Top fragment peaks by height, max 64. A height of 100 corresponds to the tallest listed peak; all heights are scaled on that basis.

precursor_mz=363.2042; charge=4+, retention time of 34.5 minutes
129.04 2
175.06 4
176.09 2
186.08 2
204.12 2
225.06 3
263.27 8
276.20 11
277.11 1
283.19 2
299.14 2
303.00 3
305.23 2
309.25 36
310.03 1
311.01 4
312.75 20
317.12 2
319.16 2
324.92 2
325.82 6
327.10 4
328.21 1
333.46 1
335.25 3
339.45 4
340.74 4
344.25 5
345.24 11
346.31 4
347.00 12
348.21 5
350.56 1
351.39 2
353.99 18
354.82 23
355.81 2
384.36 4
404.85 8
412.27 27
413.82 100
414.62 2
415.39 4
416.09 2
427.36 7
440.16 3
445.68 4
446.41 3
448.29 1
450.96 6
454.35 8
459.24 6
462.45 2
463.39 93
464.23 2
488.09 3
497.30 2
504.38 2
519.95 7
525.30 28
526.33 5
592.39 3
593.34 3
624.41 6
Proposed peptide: VAGALLVVYDHHR - 0.99
Formula: C66H104N20O17
Intensity explained: 63%
Cleavages seen: 4 of 12
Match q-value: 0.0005
Measured neutral mass: 1448.788 Da
Fragment annotation: 175.06 y1; 413.82 y6^2; 276.20 y6^3; 463.39 y7^2; 309.25 y7^3; 347.00 y8^3; 412.27 b5; 525.30 b6; 263.27 b6^2; 624.41 b7; 312.75 b7^2; 526.33 b6+i

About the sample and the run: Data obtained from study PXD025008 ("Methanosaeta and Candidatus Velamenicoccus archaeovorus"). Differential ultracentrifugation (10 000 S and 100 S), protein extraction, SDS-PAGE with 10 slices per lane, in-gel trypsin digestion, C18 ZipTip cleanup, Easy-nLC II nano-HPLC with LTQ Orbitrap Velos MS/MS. Conditions of this sample: run type: fraction series; organism: Methanosaeta and Candidatus Velamenicoccus archaeovorus (enrichment culture); material: cells; medium: methanogenic medium with limonene as carbon source; extract: 10 000 S pellet (10kS cells); fraction: gel slice 10. Peptides were produced with trypsin as the protease. Precursors were fragmented using CID; instrument: LTQ Orbitrap Velos. Fragment masses are of low resolution, good to about 0.5 m/z.